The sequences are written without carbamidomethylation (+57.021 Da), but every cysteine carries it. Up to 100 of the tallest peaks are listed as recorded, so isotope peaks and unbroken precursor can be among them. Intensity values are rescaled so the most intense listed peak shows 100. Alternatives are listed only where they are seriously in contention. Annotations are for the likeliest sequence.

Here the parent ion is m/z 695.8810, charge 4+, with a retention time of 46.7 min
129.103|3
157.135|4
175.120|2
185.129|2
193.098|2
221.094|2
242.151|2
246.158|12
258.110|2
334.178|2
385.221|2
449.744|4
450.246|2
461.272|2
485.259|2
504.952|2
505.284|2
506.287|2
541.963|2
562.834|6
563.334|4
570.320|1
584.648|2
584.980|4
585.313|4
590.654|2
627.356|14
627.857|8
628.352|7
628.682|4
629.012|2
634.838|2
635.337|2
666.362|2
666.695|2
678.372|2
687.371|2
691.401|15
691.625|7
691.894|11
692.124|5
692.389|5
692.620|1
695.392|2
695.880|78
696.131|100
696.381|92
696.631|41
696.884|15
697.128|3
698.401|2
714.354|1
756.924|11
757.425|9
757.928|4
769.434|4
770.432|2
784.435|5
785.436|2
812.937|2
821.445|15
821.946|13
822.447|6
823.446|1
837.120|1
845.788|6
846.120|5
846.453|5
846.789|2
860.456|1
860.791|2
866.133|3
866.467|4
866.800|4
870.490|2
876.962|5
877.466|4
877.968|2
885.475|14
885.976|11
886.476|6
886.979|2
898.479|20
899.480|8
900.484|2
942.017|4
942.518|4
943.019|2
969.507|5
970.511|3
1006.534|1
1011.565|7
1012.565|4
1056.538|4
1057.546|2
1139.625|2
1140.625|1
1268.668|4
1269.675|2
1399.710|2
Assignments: 175.120 is y1 +R; 246.158 is y2 +A; 784.435 is y7; 562.834 is y10^2 +ALR; 627.356 is y11^2 +E; 691.401 is y12^2 +K; 461.272 is y12^3; 756.924 is y13^2 +M; 504.952 is y13^3; 821.445 is y14^2 +E; 885.475 is y15^2 +Q; 590.654 is y15^3; 942.017 is y16^2 +I; 1006.534 is y17^2 +E; 866.133 is y22^3; 185.129 is b2 +AL; 698.401 is b6; 769.434 is b7 +A; 385.221 is b7^2; 898.479 is b8 +E; 449.744 is b8^2; 1011.565 is b9 +I; 506.287 is b9^2; 1139.625 is b10 +Q; 570.320 is b10^2; 1268.668 is b11 +E; 634.838 is b11^2; 1399.710 is b12 +M; 666.362 is b17^3; 845.788 is b22^3; 812.937 is y14-17^2; 876.962 is y15-17^2; 157.135 is a2; 870.490 is a8; 691.625 is parent-17^4; 695.880 is parent^4; 242.151 is internal-LQ; 258.110 is internal-QE; 450.246 is b8^2 M+1; 505.284 is y13^3 M+1; 563.334 is y10^2 M+1; 627.857 is y11^2 M+1; 635.337 is b11^2 M+1; 666.695 is b17^3 M+1; 696.131 is parent^4 M+1; 696.381 is parent^4 M+2; 696.631 is parent^4 M+3; 757.425 is y13^2 M+1; 757.928 is y13^2 M+2; 770.432 is b7 M+1; 785.436 is y7 M+1; 821.946 is y14^2 M+1; 822.447 is y14^2 M+2; 846.120 is b22^3 M+1; 846.453 is b22^3 M+2; 846.789 is b22^3 M+3; 866.467 is y22^3 M+1; 866.800 is y22^3 M+2; 877.466 is y15-17^2 M+1; 877.968 is y15-17^2 M+2; 885.976 is y15^2 M+1; 886.476 is y15^2 M+2; 886.979 is y15^2 M+3; 899.480 is b8 M+1; 900.484 is b8 M+2; 942.518 is y16^2 M+1; 943.019 is y16^2 M+2; 1012.565 is b9 M+1; 1140.625 is b10 M+1; 1269.675 is b11 M+1
Peptide candidates:
  ALQRTQAEIQEMKEALRPLQAEAR, probability 99%
Modifications: none
Formula: C117H202N38O38S
Bonds covered: 13 of 23
Source protein: Syncoilin (SYNC, Q9H7C4)
Protein's organism: Homo sapiens

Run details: The biological source of the sample is Homo sapiens. Digestion protease: trypsin. Fragmentation: HCD.